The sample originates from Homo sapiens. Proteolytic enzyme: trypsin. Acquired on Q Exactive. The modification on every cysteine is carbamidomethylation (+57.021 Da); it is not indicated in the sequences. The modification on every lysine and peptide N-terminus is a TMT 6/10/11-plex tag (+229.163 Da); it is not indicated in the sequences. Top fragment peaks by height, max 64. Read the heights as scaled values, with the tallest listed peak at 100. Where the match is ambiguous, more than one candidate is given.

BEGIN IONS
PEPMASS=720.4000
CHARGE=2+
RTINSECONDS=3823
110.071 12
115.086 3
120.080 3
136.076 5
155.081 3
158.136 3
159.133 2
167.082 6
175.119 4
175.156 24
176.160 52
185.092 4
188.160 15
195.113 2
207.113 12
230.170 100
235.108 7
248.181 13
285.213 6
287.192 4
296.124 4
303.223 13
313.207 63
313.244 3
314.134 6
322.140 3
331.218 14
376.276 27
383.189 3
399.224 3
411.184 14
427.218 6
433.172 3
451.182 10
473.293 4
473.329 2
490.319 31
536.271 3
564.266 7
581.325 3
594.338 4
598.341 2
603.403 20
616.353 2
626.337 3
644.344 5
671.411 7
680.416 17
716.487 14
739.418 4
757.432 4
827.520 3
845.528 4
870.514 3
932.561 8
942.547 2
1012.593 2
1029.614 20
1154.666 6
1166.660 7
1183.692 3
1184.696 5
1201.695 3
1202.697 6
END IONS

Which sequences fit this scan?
{"T[Phospho]PSELINK": "99%"}

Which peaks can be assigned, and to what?
m/z 230.170: intact tag
m/z 296.124: int PSE-H2O
m/z 314.134: int PSE
m/z 376.276: y1+
m/z 383.189: a1+
m/z 411.184: b1+
m/z 427.218: int PSEL
m/z 473.293: y2-NH3+
m/z 490.319: y2+
m/z 603.403: y3+
m/z 626.337: b4-H3PO4+
m/z 671.411: parent-H3PO4++
m/z 716.487: y4+
m/z 739.418: b5-H3PO4+
m/z 827.520: y5-H2O+
m/z 845.528: y5+
m/z 932.561: y6+
m/z 1012.593: y7-NH3+
m/z 1029.614: y7+

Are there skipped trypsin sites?
None were missed.